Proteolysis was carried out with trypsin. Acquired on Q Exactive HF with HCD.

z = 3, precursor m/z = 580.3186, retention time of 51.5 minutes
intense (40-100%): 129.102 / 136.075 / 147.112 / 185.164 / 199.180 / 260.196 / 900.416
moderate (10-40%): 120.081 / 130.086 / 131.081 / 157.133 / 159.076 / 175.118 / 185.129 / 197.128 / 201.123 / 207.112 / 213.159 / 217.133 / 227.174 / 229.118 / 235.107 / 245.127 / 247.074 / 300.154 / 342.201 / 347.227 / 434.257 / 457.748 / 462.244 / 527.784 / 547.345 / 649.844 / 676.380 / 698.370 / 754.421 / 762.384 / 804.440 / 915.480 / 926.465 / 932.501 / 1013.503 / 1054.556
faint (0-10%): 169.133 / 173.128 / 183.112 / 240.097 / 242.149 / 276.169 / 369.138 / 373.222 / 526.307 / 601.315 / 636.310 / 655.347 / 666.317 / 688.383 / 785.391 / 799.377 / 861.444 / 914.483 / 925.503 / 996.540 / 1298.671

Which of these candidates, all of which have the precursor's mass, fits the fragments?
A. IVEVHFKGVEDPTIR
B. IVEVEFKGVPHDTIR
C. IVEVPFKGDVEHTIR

Answer C: IVEVPFKGDVEHTIR.

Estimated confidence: 99%
Fragment ions:
a2: 185.164
y8: 926.465
y11++: 649.844
b2: 213.159
y1: 175.118
y9++: 527.784
b3: 342.201
imm. F: 120.081
y9: 1054.556
y6: 754.421
y4: 526.307
y10++: 601.315
y11: 1298.671
PFK internal: 373.222
y5: 655.347
Probable second peptide in the scan: LIQQELSSLK, charge 2, m/z 579.84; its peaks: y1 147.112, b2 227.174, y2 260.196, y3 347.227, y4 434.257, y5 547.345, y6 676.380, y7 804.440, y8 932.501